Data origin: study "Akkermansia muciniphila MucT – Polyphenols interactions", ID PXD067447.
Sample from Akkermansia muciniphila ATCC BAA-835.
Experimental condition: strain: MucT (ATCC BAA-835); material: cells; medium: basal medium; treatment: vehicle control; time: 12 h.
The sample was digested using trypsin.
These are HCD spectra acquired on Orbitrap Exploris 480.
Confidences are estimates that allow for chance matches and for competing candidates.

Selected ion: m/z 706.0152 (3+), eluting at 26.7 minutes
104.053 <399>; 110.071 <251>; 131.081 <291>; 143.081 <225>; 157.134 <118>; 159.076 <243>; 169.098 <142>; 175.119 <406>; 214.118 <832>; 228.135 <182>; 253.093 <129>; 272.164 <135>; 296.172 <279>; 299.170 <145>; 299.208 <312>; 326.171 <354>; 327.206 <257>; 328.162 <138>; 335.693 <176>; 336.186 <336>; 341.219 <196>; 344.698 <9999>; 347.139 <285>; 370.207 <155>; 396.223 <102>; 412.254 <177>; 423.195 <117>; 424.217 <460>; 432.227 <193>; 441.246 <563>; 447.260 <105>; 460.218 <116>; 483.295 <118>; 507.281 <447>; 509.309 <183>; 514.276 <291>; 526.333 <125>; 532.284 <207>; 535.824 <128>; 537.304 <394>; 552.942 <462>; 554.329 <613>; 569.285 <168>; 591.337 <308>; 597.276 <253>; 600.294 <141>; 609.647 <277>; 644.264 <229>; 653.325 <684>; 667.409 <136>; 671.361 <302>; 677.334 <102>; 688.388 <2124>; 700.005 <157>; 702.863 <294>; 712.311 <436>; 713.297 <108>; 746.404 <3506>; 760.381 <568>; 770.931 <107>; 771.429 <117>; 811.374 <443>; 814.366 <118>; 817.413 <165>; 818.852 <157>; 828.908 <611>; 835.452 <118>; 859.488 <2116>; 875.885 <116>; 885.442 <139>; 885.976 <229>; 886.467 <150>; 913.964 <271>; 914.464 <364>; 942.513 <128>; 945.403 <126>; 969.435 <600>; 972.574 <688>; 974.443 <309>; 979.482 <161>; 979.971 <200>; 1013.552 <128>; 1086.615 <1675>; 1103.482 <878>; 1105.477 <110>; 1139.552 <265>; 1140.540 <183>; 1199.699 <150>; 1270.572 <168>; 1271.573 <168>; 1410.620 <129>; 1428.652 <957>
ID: SAMGLHDVYEPLDPPYRR (0.99)
Elemental formula: C94H142N26O28S; Monoisotopic mass: 2115.0208 Da; Precursor error: +1.4 ppm; Matched intensity: 56%; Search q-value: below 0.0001; Protein: Succinate CoA transferase (Amuc_0206, B2UMA1); Protein positions: 166-183; Observed mass: 2115.024 Da
Fragment matches:
m/z 175.119: y1 +R
m/z 591.337: y4 +PYR
m/z 296.172: y4 2+
m/z 688.388: y5 +P
m/z 344.698: y5 2+
m/z 1013.552: y8 +PLD
m/z 507.281: y8 2+
m/z 653.325: y10 2+ +YE
m/z 702.863: y11 2+ +V
m/z 760.381: y12 2+ +D
m/z 828.908: y13 2+ +H
m/z 885.442: y14 2+ +L
m/z 913.964: y15 2+ +G
m/z 609.647: y15 3+
m/z 979.482: y16 2+ +M
m/z 159.076: b2 +SA
m/z 347.139: b4 +MG
m/z 460.218: b5 +L
m/z 597.276: b6 +H
m/z 712.311: b7 +D
m/z 811.374: b8 +V
m/z 974.443: b9 +Y
m/z 1103.482: b10 +E
m/z 1428.652: b13 +PLD
m/z 671.361: y5-NH3
m/z 336.186: y5-NH3 2+
m/z 1410.620: b13-H2O
m/z 131.081: a2
m/z 432.227: a5
m/z 569.285: a6
m/z 700.005: p-H2O 3+
m/z 253.093: internal-HD
m/z 326.171: internal-PLD
m/z 423.195: internal-GLHD
m/z 514.276: internal-PPYR
m/z 104.053: imm M
m/z 110.071: imm H
m/z 914.464: y15 2+ isotope
Another precursor seems to contribute: AAAINIIPTTTGAAK [z=2] - b2 143.081, b3 214.118, b5 441.246, b6 554.329, b7 667.409, y8 746.404, y9 859.488, y10 972.574, y11 1086.615, y12 1199.699